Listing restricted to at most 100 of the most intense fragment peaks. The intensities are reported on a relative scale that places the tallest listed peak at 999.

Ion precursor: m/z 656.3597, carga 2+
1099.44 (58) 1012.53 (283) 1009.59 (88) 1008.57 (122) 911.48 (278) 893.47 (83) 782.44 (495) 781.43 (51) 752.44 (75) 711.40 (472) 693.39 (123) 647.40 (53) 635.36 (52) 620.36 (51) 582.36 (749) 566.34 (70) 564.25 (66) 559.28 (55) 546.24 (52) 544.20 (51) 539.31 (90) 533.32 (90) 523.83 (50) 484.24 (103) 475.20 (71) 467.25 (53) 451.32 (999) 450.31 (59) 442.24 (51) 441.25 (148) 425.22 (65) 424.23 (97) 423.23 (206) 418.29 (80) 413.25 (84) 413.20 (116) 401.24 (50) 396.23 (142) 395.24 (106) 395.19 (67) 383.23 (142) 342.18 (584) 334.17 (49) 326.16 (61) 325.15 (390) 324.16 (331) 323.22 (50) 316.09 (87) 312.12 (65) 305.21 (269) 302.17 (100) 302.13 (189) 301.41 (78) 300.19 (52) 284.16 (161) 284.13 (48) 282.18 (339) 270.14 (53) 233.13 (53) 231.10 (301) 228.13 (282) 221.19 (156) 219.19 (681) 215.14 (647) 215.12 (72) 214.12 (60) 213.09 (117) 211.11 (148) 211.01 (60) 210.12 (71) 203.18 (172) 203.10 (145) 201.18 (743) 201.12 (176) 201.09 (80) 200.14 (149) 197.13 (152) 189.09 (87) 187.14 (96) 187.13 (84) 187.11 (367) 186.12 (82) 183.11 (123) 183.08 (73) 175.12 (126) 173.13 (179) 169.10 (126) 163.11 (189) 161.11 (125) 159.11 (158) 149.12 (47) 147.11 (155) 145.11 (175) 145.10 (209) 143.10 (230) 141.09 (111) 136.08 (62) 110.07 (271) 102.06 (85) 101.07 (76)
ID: VSLTEAEMK(itraq8) (prob. 99%)
Mods: an iTRAQ 8-plex tag on K9; Elemental formula: C49[13C]7H98N13[15N]O19S; Calculated mass: 1310.7059 Da; Precursor error: -0.8 ppm; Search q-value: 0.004; Precursor neutral mass: 1310.705 Da
Peaks accounted for: y1 (451.32); y2 (582.36); y4 (782.44); y3 (711.40); b2 (187.11); b3-H2O (282.18); y6 (1012.53); y5 (911.48); int. TEA (302.13); int. SLT-H2O (284.16); a2 (159.11); b4-H2O (383.23); b2-H2O (169.10); y3-H2O (693.39); int. SLT (302.17); E immonium (102.06); y5-H2O (893.47); b3 (300.19); b4 (401.24)

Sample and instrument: The origin of the sample is Penaeus vannamei. Sample conditions: material: hepatopancreas; treatment: white spot syndrome virus infection; time: 12 h post infection. Enzyme used for proteolysis: trypsin. For these measurements the instrument was Q Exactive HF.